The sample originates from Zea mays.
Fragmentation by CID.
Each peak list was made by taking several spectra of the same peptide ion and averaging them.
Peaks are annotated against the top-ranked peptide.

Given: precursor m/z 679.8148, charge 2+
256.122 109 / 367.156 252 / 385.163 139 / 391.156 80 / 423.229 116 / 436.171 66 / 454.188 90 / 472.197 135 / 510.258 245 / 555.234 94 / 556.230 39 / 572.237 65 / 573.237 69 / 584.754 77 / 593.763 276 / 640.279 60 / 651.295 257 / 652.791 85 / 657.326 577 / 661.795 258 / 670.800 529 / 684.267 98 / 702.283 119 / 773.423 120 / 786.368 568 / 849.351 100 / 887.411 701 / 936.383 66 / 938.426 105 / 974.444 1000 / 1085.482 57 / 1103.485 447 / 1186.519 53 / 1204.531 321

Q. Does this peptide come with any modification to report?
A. No.

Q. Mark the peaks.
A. b_3 = 256.122, b_4-H2O = 367.156, b_4 = 385.163, y_3 = 423.229, b_5-H2O = 454.188, b_5 = 472.197, y_4 = 510.258, b_6-H2O = 555.234, b_6-H2O 13C = 556.230, b_6 = 573.237, y_10-H2O 2+ = 593.763, y_11 2+ = 651.295, y_5 = 657.326, prec-H2O 2+ = 670.800, b_7-H2O = 684.267, b_7 = 702.283, y_6 = 786.368, b_8 = 849.351, y_7 = 887.411, b_9 = 936.383, y_8 = 974.444, y_9-H2O = 1085.482, y_9 = 1103.485, y_10-H2O = 1186.519, y_10 = 1204.531

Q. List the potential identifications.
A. {"GPTESTEFSFTR": 0.99}

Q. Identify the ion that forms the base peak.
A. Assignment for m/z 974.444: y_8, i.e. the last 8 residues (STEFSFTR), charge 1+.

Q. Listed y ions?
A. y3, y4, y5, y6, y7, y8, y9, y10 and y11.

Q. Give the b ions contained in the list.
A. b3, b4, b5, b6, b7, b8 and b9.